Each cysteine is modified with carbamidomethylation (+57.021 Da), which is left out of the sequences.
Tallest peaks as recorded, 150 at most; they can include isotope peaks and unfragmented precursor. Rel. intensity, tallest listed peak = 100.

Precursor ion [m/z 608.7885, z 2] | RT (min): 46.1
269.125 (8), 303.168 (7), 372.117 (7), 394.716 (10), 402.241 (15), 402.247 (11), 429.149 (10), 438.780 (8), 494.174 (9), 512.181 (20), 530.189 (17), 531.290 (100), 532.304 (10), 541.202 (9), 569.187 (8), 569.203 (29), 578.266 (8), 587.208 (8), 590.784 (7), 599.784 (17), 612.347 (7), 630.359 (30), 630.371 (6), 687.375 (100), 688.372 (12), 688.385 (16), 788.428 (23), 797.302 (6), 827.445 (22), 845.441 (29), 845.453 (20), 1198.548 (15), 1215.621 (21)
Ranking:
  (pyro)-QMEGTGVEVQR (confident, 99%)
PTMs: cyclisation to pyroglutamate on the N-terminus
Theoretical neutral mass: 1215.5554 Da
Precursor mass error: +5.8 ppm
Backbone bonds with an ion: 6 of 10
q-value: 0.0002
Identified fragments: b3 at 372.117, y7^2 at 394.716, y3 at 402.247, b4 at 429.149, b5-H2O at 512.181, b5 at 530.189, y4 at 531.290, b6-H2O at 569.203, b6 at 587.208, parent-H2O^2 at 599.784, y5-H2O at 612.347, y5 at 630.359, y6 at 687.375, y6+i at 688.372, y7 at 788.428, b8-H2O at 797.302, y8-H2O at 827.445, y8 at 845.453

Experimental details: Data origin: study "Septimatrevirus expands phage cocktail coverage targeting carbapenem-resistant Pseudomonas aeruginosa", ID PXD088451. Proteins were digested with trypsin. Data were collected on timsTOF HT.